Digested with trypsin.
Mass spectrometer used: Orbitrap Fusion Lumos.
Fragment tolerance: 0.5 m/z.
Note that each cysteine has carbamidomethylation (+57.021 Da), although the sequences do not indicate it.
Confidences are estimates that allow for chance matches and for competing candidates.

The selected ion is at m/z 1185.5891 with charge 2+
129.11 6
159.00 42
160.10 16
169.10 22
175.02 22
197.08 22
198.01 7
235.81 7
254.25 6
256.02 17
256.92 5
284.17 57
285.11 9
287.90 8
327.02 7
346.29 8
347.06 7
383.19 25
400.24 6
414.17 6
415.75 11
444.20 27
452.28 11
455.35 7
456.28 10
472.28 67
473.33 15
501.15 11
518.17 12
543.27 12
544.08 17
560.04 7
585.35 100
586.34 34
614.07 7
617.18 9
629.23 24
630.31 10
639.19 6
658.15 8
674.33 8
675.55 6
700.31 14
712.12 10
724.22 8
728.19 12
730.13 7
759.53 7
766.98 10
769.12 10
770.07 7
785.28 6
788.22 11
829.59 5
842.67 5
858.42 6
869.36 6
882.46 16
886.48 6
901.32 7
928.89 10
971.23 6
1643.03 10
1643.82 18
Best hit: VPWCGQGTLLAQACQDLPSIR - 99%
Mods: only the fixed ones
Theoretical neutral mass: 2369.1620 Da
Precursor error: +0.7 ppm
Share of listed intensity explained: 45%
Bonds covered: 8 of 20
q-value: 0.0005
Stretches of unproven order: V1-P2, G5-Q6, T8-D16, P18-I20
Fragment assignments:
159.00: W immonium
169.10: a2
175.02: y1
197.08: b2
383.19: b3
455.35: y4-NH3
472.28: y4
473.33: y4 M+1
543.27: b4
585.35: y5
586.34: y5 M+1
700.31: y6 or a6
728.19: b6
785.28: b7
858.42: a8
869.36: b8-NH3